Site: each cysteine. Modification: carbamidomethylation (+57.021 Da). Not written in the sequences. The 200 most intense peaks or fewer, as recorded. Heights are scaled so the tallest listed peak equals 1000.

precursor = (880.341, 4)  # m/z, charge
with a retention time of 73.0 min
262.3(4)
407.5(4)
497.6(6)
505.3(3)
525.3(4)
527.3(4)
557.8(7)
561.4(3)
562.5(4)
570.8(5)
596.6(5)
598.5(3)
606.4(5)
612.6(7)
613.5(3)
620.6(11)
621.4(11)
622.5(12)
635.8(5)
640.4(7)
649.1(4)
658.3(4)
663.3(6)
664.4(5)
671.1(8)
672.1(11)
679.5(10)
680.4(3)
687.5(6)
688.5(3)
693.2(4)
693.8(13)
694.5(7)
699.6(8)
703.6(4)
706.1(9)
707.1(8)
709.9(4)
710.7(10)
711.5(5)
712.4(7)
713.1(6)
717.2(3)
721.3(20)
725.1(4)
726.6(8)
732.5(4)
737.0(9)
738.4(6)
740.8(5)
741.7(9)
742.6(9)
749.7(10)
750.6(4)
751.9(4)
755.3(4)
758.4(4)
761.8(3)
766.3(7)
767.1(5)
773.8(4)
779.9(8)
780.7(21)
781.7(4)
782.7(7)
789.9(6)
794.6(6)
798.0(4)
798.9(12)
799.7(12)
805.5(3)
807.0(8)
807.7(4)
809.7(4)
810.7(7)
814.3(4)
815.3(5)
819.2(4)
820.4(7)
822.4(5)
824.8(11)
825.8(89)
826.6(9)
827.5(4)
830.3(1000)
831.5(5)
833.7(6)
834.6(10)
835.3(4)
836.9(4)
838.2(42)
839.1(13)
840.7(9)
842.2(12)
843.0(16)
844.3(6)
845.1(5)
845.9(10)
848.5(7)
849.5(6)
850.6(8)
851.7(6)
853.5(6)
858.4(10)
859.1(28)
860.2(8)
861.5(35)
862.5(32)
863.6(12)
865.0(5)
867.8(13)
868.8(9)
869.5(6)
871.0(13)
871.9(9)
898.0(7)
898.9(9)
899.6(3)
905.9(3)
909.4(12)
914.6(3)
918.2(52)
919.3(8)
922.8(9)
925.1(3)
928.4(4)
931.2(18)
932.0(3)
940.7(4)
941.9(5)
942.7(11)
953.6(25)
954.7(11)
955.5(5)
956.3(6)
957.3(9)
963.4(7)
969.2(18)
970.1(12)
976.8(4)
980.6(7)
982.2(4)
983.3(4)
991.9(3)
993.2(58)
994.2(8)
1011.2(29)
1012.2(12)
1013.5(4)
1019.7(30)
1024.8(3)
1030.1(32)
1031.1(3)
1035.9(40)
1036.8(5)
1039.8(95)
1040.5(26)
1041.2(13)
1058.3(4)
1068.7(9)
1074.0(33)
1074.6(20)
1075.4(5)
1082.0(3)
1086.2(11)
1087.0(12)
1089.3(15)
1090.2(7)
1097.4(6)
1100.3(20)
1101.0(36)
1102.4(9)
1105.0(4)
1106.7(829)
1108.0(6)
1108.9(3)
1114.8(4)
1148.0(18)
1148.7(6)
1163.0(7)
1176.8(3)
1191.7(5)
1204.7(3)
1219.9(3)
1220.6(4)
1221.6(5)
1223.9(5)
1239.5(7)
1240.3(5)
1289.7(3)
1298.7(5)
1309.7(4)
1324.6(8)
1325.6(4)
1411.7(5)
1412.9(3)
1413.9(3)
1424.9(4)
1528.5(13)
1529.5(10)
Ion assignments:
780.7 → y(14)^2
838.2 → y(15)^2 +D
918.2 → y(16)^2 +C
953.6 → y(17)^2 +A
1011.2 → y(18)^2 +D
1039.8 → y(19)^2 +G
993.2 → y(27)^3
1035.9 → y(28)^3 +Q
1106.7 → y(30)^3 +PD
Candidate sequences: {"SNPDQADVDHDFVGDACDSDQ[Deamidated]DQDGDGHQDSR": "25%", "SNPDQADVDHDFVGDACDSDQDQ[Deamidated]DGDGHQDSR": "20%", "SNPDQADVDHDFVGDACDSDQDQDGDGHQDSR via the M+1 peak": "20%", "SNPDQADVDHDFVGDACDSDQDQDGDGHQ[Deamidated]DSR": "15%", "anything else": "20%"}
Observed mass: 3517.335 Da

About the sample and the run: Source organism: Homo sapiens. Sample conditions: material: carotid atherosclerotic plaque tissue; clinical group: carotid atherosclerosis; method: SDS-PAGE in-gel tryptic digest, label-free LC-MS/MS; fraction: gel band 3. Protease for the digest: trypsin. The peptide ions were fragmented by CID. Fragment tolerance: 0.5 m/z.